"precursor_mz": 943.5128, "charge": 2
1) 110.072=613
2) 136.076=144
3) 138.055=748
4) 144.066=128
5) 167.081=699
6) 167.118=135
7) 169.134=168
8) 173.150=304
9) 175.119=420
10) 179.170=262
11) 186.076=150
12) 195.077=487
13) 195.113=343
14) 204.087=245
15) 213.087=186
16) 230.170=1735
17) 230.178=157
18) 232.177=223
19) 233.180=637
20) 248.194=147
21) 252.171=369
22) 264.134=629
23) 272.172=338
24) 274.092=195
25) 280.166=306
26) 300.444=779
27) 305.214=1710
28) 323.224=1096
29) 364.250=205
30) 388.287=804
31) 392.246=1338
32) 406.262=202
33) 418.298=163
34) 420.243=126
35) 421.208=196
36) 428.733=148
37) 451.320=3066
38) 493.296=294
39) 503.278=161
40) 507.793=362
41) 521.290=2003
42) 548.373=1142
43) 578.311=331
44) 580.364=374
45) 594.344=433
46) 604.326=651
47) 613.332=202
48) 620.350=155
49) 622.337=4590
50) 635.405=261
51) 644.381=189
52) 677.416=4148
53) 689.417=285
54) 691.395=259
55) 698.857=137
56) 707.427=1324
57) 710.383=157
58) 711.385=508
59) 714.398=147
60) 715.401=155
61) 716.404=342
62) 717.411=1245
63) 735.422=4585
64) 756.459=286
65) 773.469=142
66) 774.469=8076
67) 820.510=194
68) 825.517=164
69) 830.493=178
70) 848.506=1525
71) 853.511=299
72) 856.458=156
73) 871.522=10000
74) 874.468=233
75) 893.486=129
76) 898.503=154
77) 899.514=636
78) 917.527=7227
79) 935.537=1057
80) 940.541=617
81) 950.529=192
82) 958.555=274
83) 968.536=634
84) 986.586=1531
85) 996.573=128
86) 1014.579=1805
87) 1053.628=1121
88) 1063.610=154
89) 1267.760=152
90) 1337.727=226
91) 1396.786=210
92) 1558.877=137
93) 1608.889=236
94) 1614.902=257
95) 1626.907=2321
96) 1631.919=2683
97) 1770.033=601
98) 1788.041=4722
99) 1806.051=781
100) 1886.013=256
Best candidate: [TMTpro]-SETILS[Phospho]PPPEK[TMTpro]
Match confidence: secure
Mods: a TMTpro tag on the N-terminus, phosphorylation on S6 and a TMTpro tag on K11
Monoisotopic mass: 1885.0095 Da
Precursor error: +0.8 ppm
Intensity explained: 63%
Cleavages seen: 10 of 10
From protein: Core histone macro-H2A.2 (MACROH2A2, Q9P0M6)
Residues: 124-134
Taxon: Homo sapiens
Observed mass: 1885.011 Da
Residues whose order the peaks leave open: none
Peak identities: {"internal-PP-CO": 167.12, "internal-PP": 195.11, "whole tag": 305.21, "a1": 364.25, "b1": 392.25, "internal-PPPE": 421.21, "y1": 451.32, "a2": 493.30, "b2-H2O": 503.28, "b2": 521.29, "y2": 580.36, "a3": 594.34, "b3-H2O": 604.33, "b3": 622.34, "y3": 677.42, "a4": 707.43, "b4-H2O": 717.41, "b4": 735.42, "y4-H2O": 756.46, "y4": 774.47, "a5": 820.51, "b5-H2O": 830.49, "b5": 848.51, "y5-H2O": 853.51, "y5": 871.52, "b6-H3PO4": 917.53, "y6-H3PO4": 940.54, "b7-H3PO4": 1014.58, "y7-H3PO4": 1053.63, "y9-H3PO4": 1267.76, "b10-H3PO4": 1337.73, "p": 1886.01}

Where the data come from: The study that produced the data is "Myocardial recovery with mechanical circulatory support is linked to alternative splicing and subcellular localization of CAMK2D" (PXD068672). The sample analysed here came from Homo sapiens. Sample conditions: material: left ventricular myocardium. The enzyme used for digestion was trypsin. Acquisition instrument: Q Exactive HF-X. Peaks come from MaxQuant's processed lists, in which most multiply charged fragments are given as 1+.